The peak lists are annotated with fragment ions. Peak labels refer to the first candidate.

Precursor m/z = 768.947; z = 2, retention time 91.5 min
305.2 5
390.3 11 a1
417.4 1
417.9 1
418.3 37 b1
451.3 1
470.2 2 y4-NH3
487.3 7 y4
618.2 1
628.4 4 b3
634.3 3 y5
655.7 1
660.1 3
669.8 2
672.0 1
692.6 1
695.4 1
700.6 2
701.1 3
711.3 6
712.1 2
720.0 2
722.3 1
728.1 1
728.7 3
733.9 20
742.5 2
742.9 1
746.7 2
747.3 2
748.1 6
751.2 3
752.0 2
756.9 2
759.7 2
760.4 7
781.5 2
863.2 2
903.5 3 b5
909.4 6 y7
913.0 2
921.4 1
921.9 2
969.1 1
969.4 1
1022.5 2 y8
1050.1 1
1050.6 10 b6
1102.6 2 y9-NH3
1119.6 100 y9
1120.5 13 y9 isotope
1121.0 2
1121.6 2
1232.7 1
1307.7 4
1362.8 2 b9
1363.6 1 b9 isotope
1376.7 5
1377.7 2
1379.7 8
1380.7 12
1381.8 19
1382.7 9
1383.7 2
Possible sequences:
1. (+304.21)-IPLQFFPTNR (0.99)
Modified residues: a TMTpro tag on the N-terminus
Explained intensity: 55%
Protein's organism: Streptomyces formicae
Observed mass: 1535.879 Da

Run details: The sample is from Streptomyces formicae. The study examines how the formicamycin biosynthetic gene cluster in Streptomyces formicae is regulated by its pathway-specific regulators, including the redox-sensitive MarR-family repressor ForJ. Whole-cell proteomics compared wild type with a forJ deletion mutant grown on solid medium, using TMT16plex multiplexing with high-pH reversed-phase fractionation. Experimental condition: material: whole-cell biomass; medium: SFM agar; time: 5 days growth. Digestion of the proteins employed trypsin. For these measurements the instrument was Orbitrap Eclipse and fragmentation was done by CID. Fragment tolerance: 0.5 m/z.